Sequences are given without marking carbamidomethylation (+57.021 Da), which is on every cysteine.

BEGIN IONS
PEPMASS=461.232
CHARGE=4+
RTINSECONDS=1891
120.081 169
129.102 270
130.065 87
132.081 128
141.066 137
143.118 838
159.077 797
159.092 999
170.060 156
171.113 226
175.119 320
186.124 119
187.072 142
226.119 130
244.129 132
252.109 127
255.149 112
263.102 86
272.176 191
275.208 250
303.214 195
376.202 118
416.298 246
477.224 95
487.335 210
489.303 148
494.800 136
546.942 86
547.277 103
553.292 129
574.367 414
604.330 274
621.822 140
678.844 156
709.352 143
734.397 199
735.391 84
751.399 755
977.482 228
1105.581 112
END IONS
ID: DAWLNHKNECSAIKR
Estimated confidence: very strong
Calculated monoisotopic mass: 1840.9003 Da
Intensity explained: 48%
Cleavages seen: 12 of 14
Source protein: Histone-lysine N-methyltransferase SMYD1 (SMYD1, Q8NB12)
Residues: 81-95
Protein's organism: Homo sapiens
Stretches of unproven order: D1-A2, N8-E9
Marked peaks:
175.119 → y1
303.214 → y2
416.298 → y3
487.335 → y4
574.367 → y5
734.397 → y6
977.482 → y8
1105.581 → y9
553.292 → y9++
621.822 → y10++
678.844 → y11++
735.391 → y12++
187.072 → b2
159.077 → a2
252.109 → NH internal
159.092 → imm(W)

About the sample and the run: The origin of the sample is Homo sapiens. Conditions of this sample: clinical group: histologically normal; time: fetal; material: heart; extract: basic reversed-phase peptide fractionation; method: basic reversed-phase fractionation, LTQ Orbitrap Elite; fraction: 22. Digest: trypsin. Fragmentation | HCD.